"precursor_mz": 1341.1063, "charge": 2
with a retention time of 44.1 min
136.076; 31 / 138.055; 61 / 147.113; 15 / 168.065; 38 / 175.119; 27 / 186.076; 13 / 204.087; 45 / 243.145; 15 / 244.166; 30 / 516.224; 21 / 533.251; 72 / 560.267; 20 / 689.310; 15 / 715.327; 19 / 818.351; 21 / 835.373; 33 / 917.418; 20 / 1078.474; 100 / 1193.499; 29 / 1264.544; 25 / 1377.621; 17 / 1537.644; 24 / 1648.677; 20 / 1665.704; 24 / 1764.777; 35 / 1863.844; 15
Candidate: TTGGKDEEVVQC(cam)LADGWSSQPTC(cam)R (confidence 99%)
Formula: C109H173N33O42S2
Precursor mass error: +4.6 ppm
Cleavages seen: 13 of 23
Protein: Coagulation factor XIII B chain (F13B, A0A9L0S2P1)
Fragment annotation:
mz,ion
175.119,y1
243.145,int. GGK
516.224,y4-NH3
533.251,y4
560.267,b6
689.310,b7
818.351,b8
835.373,y7
917.418,b9
1078.474,y9
1193.499,y10
1264.544,y11
1377.621,y12
1537.644,y13
1648.677,y14-NH3
1665.704,y14
1764.777,y15
1863.844,y16

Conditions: Species sampled: Equus caballus. Experimental condition: material: synovial fluid; health: osteoarthritis; extract: ProteoMiner low-abundance protein enrichment, on-bead tryptic digest. Enzyme used for proteolysis: trypsin. MS used: Q Exactive.